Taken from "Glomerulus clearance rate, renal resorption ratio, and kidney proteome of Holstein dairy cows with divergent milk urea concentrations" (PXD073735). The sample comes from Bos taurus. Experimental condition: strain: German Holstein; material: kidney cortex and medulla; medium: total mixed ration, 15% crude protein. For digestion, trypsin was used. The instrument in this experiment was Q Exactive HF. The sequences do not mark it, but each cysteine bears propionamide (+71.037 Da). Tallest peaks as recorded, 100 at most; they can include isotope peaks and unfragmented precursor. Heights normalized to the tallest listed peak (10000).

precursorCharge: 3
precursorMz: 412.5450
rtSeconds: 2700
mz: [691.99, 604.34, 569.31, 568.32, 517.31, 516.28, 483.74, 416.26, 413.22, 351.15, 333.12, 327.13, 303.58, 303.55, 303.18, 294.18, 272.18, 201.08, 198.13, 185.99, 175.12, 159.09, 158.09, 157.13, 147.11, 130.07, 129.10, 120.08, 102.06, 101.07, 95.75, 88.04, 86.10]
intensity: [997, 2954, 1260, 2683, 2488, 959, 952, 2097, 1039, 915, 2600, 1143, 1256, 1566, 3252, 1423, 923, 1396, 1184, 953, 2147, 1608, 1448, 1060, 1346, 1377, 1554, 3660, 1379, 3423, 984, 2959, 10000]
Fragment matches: 175.12 is y1 +R, 303.18 is y2 +Q, 416.26 is y3 +I, 517.31 is y4 +T, 604.34 is y5 +S, 333.12 is b3 +NAM[Oxidation], 158.09 is a2, 86.10 is L/I immonium, 101.07 is Q immonium, 159.09 is W immonium
Best hit: NAM[Oxidation]WLSTIQR
Match probability: 99%
Theoretical neutral mass: 1234.6128 Da
Precursor mass error: +0.3 ppm
Protein: UDP-glucuronosyltransferase (LOC100138004, E1BBB3)
Taxon: Bos taurus
Neutral mass: 1234.613 Da
Order taken from the database: N1-M3, W4-L5